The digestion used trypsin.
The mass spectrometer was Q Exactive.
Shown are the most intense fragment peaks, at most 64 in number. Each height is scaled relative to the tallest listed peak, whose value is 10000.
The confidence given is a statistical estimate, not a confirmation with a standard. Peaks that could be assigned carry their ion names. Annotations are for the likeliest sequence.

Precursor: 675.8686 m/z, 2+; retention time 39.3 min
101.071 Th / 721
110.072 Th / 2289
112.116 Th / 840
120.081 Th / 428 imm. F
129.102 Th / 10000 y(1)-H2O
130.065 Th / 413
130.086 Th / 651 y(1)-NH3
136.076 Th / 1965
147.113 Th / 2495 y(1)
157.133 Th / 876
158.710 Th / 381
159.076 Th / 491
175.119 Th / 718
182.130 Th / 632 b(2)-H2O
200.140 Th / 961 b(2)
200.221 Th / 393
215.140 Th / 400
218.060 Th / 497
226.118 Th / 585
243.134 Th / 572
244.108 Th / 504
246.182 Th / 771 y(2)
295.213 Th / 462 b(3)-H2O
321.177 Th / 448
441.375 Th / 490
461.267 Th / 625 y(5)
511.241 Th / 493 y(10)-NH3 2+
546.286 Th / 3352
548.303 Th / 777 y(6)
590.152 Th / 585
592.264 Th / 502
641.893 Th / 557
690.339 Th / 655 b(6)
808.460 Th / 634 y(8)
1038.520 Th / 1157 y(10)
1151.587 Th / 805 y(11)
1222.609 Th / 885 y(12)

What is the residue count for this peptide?
It contains 13 residues.

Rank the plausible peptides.
KAIDDFISSGAVK
Posterior probability: 0.99

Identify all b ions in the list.
b2 and b6.

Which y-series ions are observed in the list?
y1, y2, y5, y6, y8, y10, y11 and y12.